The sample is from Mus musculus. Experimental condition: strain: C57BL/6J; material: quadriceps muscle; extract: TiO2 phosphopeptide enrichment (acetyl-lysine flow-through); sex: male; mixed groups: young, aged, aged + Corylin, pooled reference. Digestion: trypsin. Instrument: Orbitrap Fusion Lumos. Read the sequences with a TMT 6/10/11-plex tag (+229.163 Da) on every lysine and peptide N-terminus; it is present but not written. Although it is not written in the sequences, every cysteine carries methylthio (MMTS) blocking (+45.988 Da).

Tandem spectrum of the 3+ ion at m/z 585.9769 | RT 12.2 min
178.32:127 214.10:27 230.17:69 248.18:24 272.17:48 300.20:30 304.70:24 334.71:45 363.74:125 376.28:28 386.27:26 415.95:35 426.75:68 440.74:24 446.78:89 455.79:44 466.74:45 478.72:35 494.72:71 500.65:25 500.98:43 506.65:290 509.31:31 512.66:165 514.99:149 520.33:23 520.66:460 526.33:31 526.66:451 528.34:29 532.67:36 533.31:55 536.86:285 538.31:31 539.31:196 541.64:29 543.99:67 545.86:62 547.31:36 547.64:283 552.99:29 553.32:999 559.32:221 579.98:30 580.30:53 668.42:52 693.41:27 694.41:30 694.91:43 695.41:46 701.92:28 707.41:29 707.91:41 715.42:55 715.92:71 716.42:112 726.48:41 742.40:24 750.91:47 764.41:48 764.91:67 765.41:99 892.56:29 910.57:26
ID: RGRS(+79.97)PS(+79.97)PKPR
Posterior probability: 99%
Chemical formula: C63[13C]8H126N22[15N]2O23P2
Calculated mass: 1754.9112 Da
Bond coverage: 4 of 9
Precursor neutral mass: 1754.909 Da
Marked peaks: cleaved tag = 230.17 | y2 = 272.17 | b3^2+ = 300.20 | b4-H3PO4^2+ = 334.71 | y4^2+ = 363.74 | b1 = 386.27 | y6-H3PO4^2+ = 446.78 | b6-H3PO4^2+ = 466.74 | precursor-H3PO4^3+ = 553.32 | precursor-H2O^3+ = 579.98 | precursor-NH3^3+ = 580.30 | b4-H3PO4 = 668.42 | y4 = 726.48 | y6-H3PO4 = 892.56